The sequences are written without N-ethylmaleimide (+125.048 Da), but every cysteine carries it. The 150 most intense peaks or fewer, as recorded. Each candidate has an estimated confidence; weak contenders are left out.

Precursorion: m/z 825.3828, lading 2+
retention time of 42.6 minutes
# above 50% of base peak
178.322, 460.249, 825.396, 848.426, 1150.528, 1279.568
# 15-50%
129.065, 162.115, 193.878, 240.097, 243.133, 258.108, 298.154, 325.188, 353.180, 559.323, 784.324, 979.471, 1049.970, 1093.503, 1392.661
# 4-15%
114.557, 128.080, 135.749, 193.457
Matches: {"EQLEGNMGTMVGQQK": "confident, 99%"}
Modifications: none | Chemical formula: C66H112N20O25S2 | Error: -2.3 ppm | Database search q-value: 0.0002 | Measured neutral mass: 1648.751 Da
What each peak is: 460.25 [y4] | 559.32 [y5] | 848.43 [y8] | 979.47 [y9] | 1093.50 [y10] | 1150.53 [y11] | 1279.57 [y12] | 1392.66 [y13] | 258.11 [b2] | 240.10 [b2-H2O] | 353.18 [b3-H2O] | 784.32 [b7-H2O] | 243.13 [int LE]

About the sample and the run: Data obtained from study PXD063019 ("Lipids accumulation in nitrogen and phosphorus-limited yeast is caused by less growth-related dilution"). Organisms in this study: Yarrowia lipolytica and Rhodotorula toruloides. Protease: trypsin. Tandem mass spectra were obtained by HCD.